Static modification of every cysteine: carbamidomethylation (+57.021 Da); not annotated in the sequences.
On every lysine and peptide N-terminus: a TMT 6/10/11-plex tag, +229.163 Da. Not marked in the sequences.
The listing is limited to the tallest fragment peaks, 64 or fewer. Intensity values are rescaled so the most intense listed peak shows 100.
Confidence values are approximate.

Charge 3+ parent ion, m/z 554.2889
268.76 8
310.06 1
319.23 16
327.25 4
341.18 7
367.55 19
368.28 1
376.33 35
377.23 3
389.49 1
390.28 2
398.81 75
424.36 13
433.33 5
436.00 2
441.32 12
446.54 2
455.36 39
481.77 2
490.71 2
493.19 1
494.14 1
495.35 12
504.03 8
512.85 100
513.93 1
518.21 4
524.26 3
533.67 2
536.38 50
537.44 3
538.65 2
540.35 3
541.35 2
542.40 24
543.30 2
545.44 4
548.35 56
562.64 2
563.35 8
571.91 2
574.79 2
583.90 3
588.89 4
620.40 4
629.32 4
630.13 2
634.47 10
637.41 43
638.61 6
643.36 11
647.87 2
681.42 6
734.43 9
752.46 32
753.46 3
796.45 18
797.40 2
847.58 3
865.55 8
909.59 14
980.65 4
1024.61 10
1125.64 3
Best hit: HQWDLDTCK
Confidence: confident, 99%
Alternatives: none close
Modifications: only the fixed ones | Monoisotopic mass: 1659.8445 Da | Share of listed intensity explained: 82% | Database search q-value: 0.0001 | From protein: Rab9 effector protein with kelch motifs (RABEPK, Q7Z6M1) | Location: 73-81 | Protein's organism: Homo sapiens | Order taken from the database: none
Fragment ions: {"y2++": 268.76, "y3++": 319.23, "y1+": 376.33, "y1+ iso1": 377.23, "b4++": 398.81, "y5-H2O++": 424.36, "y5++": 433.33, "b5++": 455.36, "y6-H2O++": 481.77, "b2+": 495.35, "b6-H2O++": 504.03, "b6++": 512.85, "y2+": 536.38, "y2+ iso1": 537.44, "p-H2O+++": 548.35, "b7++": 563.35, "y7++": 583.90, "y3-NH3+": 620.40, "b8-H2O++": 634.47, "y3+": 637.41, "b8++": 643.36, "y8++": 647.87, "b3+": 681.42, "y4-H2O+": 734.43, "y4+": 752.46, "y4+ iso1": 753.46, "b4+": 796.45, "b4+ iso1": 797.40, "y5+": 865.55, "b5+": 909.59, "y6+": 980.65, "b6+": 1024.61, "b7+": 1125.64}

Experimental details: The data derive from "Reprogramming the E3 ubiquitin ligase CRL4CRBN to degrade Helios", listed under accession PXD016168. The sample derives from Homo sapiens. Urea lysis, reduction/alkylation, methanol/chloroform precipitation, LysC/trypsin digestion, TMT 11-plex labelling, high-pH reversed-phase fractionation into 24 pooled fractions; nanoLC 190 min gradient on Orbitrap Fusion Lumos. The digesting enzyme was trypsin. The spectra come from Orbitrap Fusion Lumos, and fragmentation was by CID. MS2 resolution: low (0.5 m/z tolerance).